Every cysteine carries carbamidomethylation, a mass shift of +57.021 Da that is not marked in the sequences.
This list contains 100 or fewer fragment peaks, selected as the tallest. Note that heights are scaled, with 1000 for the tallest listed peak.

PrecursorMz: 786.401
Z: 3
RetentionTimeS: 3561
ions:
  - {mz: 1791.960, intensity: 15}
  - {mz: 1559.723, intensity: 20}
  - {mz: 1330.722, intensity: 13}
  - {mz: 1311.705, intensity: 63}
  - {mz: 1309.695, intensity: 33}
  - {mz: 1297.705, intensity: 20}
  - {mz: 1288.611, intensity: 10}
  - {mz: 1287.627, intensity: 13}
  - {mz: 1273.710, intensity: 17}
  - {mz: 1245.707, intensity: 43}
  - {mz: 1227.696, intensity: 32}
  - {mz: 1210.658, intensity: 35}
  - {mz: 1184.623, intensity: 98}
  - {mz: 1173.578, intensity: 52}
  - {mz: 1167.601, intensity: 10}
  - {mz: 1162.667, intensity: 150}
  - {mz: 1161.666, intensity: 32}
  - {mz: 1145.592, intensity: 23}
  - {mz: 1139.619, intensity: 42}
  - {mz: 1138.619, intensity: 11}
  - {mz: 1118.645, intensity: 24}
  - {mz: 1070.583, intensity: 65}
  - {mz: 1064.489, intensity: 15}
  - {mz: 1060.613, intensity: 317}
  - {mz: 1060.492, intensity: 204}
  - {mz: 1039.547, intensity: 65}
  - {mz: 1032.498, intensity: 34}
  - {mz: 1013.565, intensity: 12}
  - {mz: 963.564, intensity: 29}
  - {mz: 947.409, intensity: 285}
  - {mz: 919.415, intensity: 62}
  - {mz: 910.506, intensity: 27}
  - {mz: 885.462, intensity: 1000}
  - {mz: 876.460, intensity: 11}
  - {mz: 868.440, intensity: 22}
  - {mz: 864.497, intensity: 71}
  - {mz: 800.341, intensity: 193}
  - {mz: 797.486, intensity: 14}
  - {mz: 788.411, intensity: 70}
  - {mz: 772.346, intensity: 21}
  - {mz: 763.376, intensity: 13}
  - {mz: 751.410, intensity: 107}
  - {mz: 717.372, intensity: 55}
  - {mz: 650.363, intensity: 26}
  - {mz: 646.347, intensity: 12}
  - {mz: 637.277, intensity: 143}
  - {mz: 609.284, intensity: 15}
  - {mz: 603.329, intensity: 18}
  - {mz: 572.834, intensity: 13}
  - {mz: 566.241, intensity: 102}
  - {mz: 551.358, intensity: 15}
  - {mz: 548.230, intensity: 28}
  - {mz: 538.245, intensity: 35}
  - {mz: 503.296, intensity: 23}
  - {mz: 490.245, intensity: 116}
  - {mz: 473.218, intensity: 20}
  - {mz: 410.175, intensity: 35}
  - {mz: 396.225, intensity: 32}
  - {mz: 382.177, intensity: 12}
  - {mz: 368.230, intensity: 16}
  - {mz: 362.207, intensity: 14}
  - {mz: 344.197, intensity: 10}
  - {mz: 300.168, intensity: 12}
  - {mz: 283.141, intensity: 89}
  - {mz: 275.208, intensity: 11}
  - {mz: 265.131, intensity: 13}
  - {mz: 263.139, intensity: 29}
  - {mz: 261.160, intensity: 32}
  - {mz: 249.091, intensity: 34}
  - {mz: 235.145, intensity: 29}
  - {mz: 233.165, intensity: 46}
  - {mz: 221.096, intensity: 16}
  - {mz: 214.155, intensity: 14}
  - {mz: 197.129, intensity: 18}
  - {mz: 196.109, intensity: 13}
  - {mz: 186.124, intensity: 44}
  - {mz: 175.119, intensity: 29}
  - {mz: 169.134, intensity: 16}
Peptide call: [Gln->pyro-Glu]-QMVSHAYFLINGKPANIPSMR
Posterior probability: 0.50
Close rivals: [Gln->pyro-Glu]-QMVSHAYFLLNGKPANIPSMR (0.50)
Leucine and isoleucine cannot be told apart here.
Observed mass: 2356.181 Da
Marked peaks under the best match:
mz,ion
885.462,y8+
947.409,b8+
1060.492,b9+
800.341,b7+
637.277,b6+
490.245,y4+
566.241,b5+
1184.623,y11+
283.141,int PAN
788.411,y7+
1070.583,y10+
919.415,a8+
717.372,y6+
1173.578,b10+
186.124,int GK
538.245,a5+
1032.498,a9+
396.225,int PANI
175.119,y1+
548.230,b5-H2O+
868.440,y8-NH3+
772.346,a7+
473.218,y4-NH3+
1297.705,y12+
603.329,y5+
609.284,a6+
1791.960,y16+
1287.627,b11+
1013.565,y9+
300.168,int NGK
382.177,int AYF
1167.601,y11-NH3+
Probable co-eluting peptide: LFTAVEMVELYKK [z=2] - b2+ 261.160, y2+ 275.208, b3+ 362.207, y4+ 551.358, y7+ 910.506, y8+ 1039.547, y9+ 1138.619

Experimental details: Protease used: trypsin. Mass spectrometer: Q Exactive.